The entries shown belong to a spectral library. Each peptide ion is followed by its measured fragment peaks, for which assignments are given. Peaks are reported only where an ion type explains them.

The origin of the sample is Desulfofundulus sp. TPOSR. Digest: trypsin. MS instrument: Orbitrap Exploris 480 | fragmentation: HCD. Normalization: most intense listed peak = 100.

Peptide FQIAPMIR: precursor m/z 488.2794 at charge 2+
[
104.053;1 = M immonium
120.081;77 = F immonium
175.119;8 = y(1)
185.130;1 = int IA
229.101;2 = int PM
248.141;2 = a(2)
258.652;5 = y(4)++
259.109;12 = b(2)-NH3
271.178;2 = y(2)-NH3
276.136;51 = b(2)
288.203;1 = y(2)
294.172;2 = y(5)++
313.188;1 = int QIA
342.186;1 = int PMI
389.219;8 = b(3)
402.218;1 = y(3)-NH3
413.223;1 = int IAPM
419.247;2 = y(3)
499.271;8 = y(4)-NH3
516.298;37 = y(4)
570.314;3 = y(5)-NH3
587.336;55 = y(5)
700.420;100 = y(6)
811.453;18 = y(7)-NH3
828.483;5 = y(7)
]
How sure: near certain